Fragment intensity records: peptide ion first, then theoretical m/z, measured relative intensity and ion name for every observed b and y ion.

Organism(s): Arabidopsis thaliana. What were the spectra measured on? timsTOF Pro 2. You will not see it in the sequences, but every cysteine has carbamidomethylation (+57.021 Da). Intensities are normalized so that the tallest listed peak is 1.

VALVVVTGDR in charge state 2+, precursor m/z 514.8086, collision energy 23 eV
284.197 (0.88)(b3) 482.334 (0.44)(b5) 547.283 (0.17)(y5) 646.352 (1.00)(y6) 745.420 (0.56)(y7) 858.504 (0.34)(y8)
929.541 (0.49)(y9)

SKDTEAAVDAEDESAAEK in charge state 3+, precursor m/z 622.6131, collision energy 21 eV
276.155 (0.49)(y2) 352.167 (0.39)(b7++) 401.701 (0.99)(b8++) 459.214 (0.62)(b9++) 494.733 (0.88)(b10++) 505.262 (0.36)(y5)
559.254 (0.78)(b11++) 582.257 (0.76)(y11++) 616.768 (0.49)(b12++) 617.775 (1.00)(y12++) 634.304 (0.57)(y6) 681.289 (0.91)(b13++)
703.326 (0.68)(b7) 749.331 (0.61)(y7) 802.394 (0.65)(b8) 878.374 (0.44)(y8) 917.421 (0.30)(b9) 949.411 (0.60)(y9)
1064.438 (0.47)(y10)

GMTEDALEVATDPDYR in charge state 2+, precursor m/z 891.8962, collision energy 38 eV
534.186 (1.00)(b5) 550.262 (0.50)(y4) 665.289 (0.53)(y5) 718.308 (0.33)(b7) 766.337 (0.46)(y6) 837.374 (0.45)(y7)
847.350 (0.25)(b8) 936.442 (0.15)(y8) 946.419 (0.29)(b9) 1017.456 (0.55)(b10) 1065.485 (0.45)(y9) 1118.503 (0.18)(b11)
1178.569 (0.25)(y10) 1364.633 (0.06)(y12)

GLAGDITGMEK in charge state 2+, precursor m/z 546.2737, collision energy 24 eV
464.217 (1.00)(y4) 527.282 (0.69)(b6) 565.265 (0.67)(y5) 678.349 (0.94)(y6) 793.376 (0.59)(y7) 850.398 (0.42)(y8)
921.435 (0.82)(y9)

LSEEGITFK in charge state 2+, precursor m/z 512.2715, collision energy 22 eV
395.229 (0.70)(y3) 459.209 (1.00)(b4) 565.334 (0.74)(y5) 694.377 (0.37)(y6) 823.420 (0.53)(y7) 910.452 (0.07)(y8)

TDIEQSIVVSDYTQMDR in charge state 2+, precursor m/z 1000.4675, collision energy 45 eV
290.146 (0.46)(y2) 330.166 (0.56)(b3) 421.186 (0.72)(y3) 459.209 (0.59)(b4) 549.245 (0.70)(y4) 587.267 (0.64)(b5)
650.293 (0.55)(y5) 674.299 (0.94)(b6) 787.383 (0.19)(b7) 813.356 (0.56)(y6) 886.452 (0.10)(b8) 928.383 (0.24)(y7)
985.520 (0.31)(b9) 1015.415 (1.00)(y8) 1114.483 (0.49)(y9) 1213.552 (0.43)(y10) 1326.636 (0.37)(y11) 1413.668 (0.26)(y12)

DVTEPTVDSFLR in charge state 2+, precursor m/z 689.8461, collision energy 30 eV
316.150 (0.54)(b3) 445.193 (0.72)(b4) 522.303 (0.45)(y4) 637.330 (0.55)(y5) 736.399 (0.97)(y6) 742.362 (0.08)(b7)
837.446 (0.66)(y7) 934.499 (1.00)(y8) 1063.542 (0.50)(y9) 1164.589 (0.35)(y10)

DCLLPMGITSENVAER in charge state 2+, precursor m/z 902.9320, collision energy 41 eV
276.065 (1.00)(b2) 389.149 (0.69)(b3) 502.233 (0.25)(b4) 804.385 (0.69)(y7) 900.432 (0.35)(b8) 905.432 (0.56)(y8)
1001.479 (0.44)(b9) 1075.538 (0.52)(y10) 1088.511 (0.28)(b10) 1303.631 (0.47)(y12)

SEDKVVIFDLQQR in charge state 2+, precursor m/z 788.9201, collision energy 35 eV
460.204 (0.87)(b4) 544.320 (0.70)(y4) 559.272 (0.27)(b5) 658.341 (0.60)(b6) 659.347 (0.68)(y5) 771.425 (0.29)(b7)
806.416 (0.40)(y6) 918.493 (0.32)(b8) 919.500 (0.47)(y7) 1018.568 (1.00)(y8) 1117.636 (0.37)(y9)

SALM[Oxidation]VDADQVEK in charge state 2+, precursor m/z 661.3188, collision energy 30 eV
272.160 (0.29)(b3) 419.196 (0.94)(b4) 503.282 (0.27)(y4) 518.264 (0.11)(b5) 618.309 (0.26)(y5) 633.291 (0.21)(b6)
689.346 (0.33)(y6) 804.373 (0.54)(y7) 903.442 (1.00)(y8) 947.414 (0.39)(b9) 1046.482 (0.33)(b10) 1050.477 (0.42)(y9)
1163.561 (0.18)(y10) 1234.598 (0.33)(y11)

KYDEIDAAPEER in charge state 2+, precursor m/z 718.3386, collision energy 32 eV
407.193 (0.73)(b3) 530.257 (0.94)(y4) 601.294 (0.69)(y5) 649.319 (0.90)(b5) 672.331 (0.58)(y6) 764.346 (0.35)(b6)
787.358 (0.84)(y7) 906.420 (0.70)(b8) 1029.485 (1.00)(y9) 1144.512 (0.44)(y10) 1307.575 (0.92)(y11)

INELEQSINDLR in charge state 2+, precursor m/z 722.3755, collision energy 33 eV
357.177 (0.59)(b3) 517.273 (1.00)(y4) 599.304 (0.14)(b5) 630.357 (0.64)(y5) 717.389 (0.64)(y6) 845.448 (0.30)(y7)
974.490 (0.60)(y8) 1087.574 (0.65)(y9)

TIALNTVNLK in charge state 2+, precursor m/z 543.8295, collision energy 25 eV
215.139 (0.35)(b2) 286.176 (0.38)(b3) 473.308 (0.34)(y4) 574.356 (0.42)(y5) 688.399 (1.00)(y6) 801.483 (0.33)(y7)
872.520 (0.45)(y8) 985.604 (0.17)(y9)

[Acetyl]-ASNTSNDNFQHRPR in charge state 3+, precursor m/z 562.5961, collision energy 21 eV
477.754 (0.63)(y7++) 565.332 (0.51)(y4) 592.289 (0.41)(y9++) 635.805 (0.45)(y10++) 686.329 (1.00)(y11++) 743.351 (0.46)(y12++)
786.867 (0.84)(y13++)